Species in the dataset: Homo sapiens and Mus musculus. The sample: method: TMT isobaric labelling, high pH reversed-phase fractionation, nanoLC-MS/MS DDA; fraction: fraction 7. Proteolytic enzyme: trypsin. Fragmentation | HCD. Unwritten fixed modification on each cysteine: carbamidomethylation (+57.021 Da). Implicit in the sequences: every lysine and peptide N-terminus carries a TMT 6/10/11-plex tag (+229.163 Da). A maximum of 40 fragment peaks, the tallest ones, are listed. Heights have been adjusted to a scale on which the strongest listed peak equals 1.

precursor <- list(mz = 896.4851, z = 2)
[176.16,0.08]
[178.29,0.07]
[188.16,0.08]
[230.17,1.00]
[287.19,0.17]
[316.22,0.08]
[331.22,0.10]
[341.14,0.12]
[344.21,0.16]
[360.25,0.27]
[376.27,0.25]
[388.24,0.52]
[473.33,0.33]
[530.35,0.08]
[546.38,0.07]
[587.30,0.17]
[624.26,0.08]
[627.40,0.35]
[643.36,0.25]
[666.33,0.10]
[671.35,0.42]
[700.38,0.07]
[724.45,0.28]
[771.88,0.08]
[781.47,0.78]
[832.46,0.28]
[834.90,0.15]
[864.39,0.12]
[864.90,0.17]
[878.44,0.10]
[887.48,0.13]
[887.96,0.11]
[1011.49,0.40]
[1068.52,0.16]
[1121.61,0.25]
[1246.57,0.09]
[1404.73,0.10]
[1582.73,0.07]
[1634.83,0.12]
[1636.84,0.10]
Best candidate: GTPGEPGADGPPGPK, confident
Elemental formula: C73[13C]8H128N18[15N]2O25
Monoisotopic mass: 1790.9569 Da
Precursor error: -0.7 ppm
Bonds covered: 9 of 14
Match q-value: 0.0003
From protein: Collagen alpha-3(VI) chain (Col6a3, E9PWQ3)
Residues: 2320-2334
Organism: Mus musculus
Neutral mass: 1790.956 Da
Order not fixed by the main ion series: P3-E5, P6-D9
Marked peaks:
cleaved tag: 230.17
b1: 287.19
int(GEPG): 341.14
a2: 360.25
y1: 376.27
b2: 388.24
y2: 473.33
y3: 530.35
y4: 627.40
a5: 643.36
b5: 671.35
y5: 724.45
y6: 781.47
precursor-H2O(2+): 887.48
b9: 1011.49
b10: 1068.52
y10: 1121.61
y13: 1404.73